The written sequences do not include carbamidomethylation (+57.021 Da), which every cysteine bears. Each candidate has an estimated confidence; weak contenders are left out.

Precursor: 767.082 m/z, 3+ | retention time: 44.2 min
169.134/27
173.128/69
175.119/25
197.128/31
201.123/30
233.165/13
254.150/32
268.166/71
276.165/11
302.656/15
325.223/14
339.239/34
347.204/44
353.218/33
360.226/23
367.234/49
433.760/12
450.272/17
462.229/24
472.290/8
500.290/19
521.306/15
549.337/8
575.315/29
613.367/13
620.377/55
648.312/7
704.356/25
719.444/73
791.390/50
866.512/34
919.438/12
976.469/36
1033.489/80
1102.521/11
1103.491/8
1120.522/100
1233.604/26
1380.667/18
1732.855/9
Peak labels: 175.119: y1 +R; 276.165: y2 +T; 347.204: y3 +A; 462.229: y4 +D; 575.315: y5 +L; 704.356: y6 +E; 791.390: y7 +S; 919.438: y8 +Q; 976.469: y9 +G; 1033.489: y10 +G; 1120.522: y11 +S; 1233.604: y12 +L; 1380.667: y13 +F; 201.123: b2 +TV; 1102.521: y11-H2O; 1103.491: y11-NH3; 450.272: b5-H2O; 549.337: b6-H2O; 173.128: a2; 169.134: internal VP-CO; 197.128: internal VP; 254.150: internal VPG; 268.166: internal PVA; 353.218: internal VPGV; 360.226: internal VFL; 367.234: internal VPVA; 521.306: internal PVAVPG; 613.367: internal PGVVFL
First choice: TVPVAVPGVVFLSGGQSELDATR
Conf.: 0.99
Calculated monoisotopic mass: 2298.2220 Da | Intensity explained: 76% | Backbone bonds with an ion: 14 of 22 | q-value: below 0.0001 | Neutral mass: 2298.224 Da | Order not shown by the fragments: T1-V2, P3-V10

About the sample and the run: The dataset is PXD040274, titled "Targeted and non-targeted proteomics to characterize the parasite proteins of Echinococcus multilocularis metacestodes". Organism(s): Echinococcus multilocularis. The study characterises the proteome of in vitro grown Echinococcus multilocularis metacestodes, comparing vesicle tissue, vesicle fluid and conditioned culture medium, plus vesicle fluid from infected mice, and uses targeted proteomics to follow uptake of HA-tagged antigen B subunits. Sample conditions: material: metacestode vesicle tissue; method: nanoLC C18, Q Exactive, data-dependent label-free. Enzyme: trypsin. Fragmentation: HCD.